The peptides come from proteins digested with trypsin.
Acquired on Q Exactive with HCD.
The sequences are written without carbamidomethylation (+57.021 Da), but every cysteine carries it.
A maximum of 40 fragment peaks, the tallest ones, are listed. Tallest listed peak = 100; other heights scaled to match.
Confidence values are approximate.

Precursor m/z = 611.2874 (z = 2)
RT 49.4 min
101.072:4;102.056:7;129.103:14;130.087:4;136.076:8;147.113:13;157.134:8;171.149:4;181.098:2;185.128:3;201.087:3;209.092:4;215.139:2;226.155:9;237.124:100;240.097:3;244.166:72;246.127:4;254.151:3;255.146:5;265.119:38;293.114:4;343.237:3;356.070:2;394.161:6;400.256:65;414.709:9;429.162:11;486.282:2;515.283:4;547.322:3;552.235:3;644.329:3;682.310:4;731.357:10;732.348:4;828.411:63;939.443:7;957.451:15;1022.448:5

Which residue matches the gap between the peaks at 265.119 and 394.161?
The difference is 129.042, which corresponds to glutamate (E), residue mass 129.043.

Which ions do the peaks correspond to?
y1 +K = 147.113, y4 +PGV = 400.256, y5 +D = 515.283, y6 +E = 644.329, y7 +S = 731.357, y8 +P = 828.411, y8++ = 414.709, y9 +E = 957.451, b2 +TY = 265.119, b3 +E = 394.161, y1-H2O = 129.103, y1-NH3 = 130.087, y9-H2O = 939.443, a2 = 237.124, PGV internal = 254.151, YE internal = 293.114, PSED internal = 429.162, imm(E) = 102.056, imm(Y) = 136.076

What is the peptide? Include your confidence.
  TYEPSEDPGVK	confident, 99%

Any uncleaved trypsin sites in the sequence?
No site was missed.

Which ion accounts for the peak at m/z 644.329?
m/z 644.329 represents y6, namely the last 6 residues (EDPGVK), charge 1+.